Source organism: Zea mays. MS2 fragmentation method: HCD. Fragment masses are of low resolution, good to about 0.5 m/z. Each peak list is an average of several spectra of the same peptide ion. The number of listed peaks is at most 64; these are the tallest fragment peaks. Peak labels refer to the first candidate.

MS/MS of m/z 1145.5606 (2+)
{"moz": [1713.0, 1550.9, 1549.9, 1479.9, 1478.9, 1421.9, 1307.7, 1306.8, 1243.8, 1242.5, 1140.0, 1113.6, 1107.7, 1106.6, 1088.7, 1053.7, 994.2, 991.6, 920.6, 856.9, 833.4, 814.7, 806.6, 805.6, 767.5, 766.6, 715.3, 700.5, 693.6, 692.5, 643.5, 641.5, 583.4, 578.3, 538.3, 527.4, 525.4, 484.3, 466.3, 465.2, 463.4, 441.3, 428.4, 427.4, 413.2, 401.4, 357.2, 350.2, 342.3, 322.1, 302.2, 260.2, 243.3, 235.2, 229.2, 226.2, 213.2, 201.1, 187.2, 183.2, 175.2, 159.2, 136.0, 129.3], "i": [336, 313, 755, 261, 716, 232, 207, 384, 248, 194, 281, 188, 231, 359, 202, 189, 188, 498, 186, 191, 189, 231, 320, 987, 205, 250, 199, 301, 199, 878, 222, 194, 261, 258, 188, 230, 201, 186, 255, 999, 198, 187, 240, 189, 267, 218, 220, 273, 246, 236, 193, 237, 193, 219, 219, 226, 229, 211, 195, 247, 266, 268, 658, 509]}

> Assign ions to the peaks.
* 175.2 = y(1)
* 401.4 = y(3)
* 538.3 = y(4)
* 692.5 = y(6)
* 805.6 = y(7)
* 920.6 = y(8)
* 991.6 = y(9)
* 1106.6 = y(10)
* 1306.8 = y(12)
* 1421.9 = y(13)
* 1478.9 = y(14)
* 1549.9 = y(15)
* 1713.0 = y(16)
* 856.9 = y(16)^2
* 350.2 = b(2)
* 465.2 = b(3)
* 578.3 = b(4)
* 1088.7 = y(10)-18
* 766.6 = y(15)-18^2
* 322.1 = a(2)
* 159.2 = imm. W
* 466.3 = b(3) iso1
* 693.6 = y(6) iso1
* 806.6 = y(7) iso1
* 1107.7 = y(10) iso1
* 1307.7 = y(12) iso1
* 1479.9 = y(14) iso1
* 1550.9 = y(15) iso1

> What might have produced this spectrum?
YWDLYAGDSLDADLPGHLLR
P(correct): 0.99

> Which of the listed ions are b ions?
b2, b3 and b4.

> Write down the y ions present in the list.
y1, y3, y4, y6, y7, y8, y9, y10, y12, y13, y14, y15 and y16.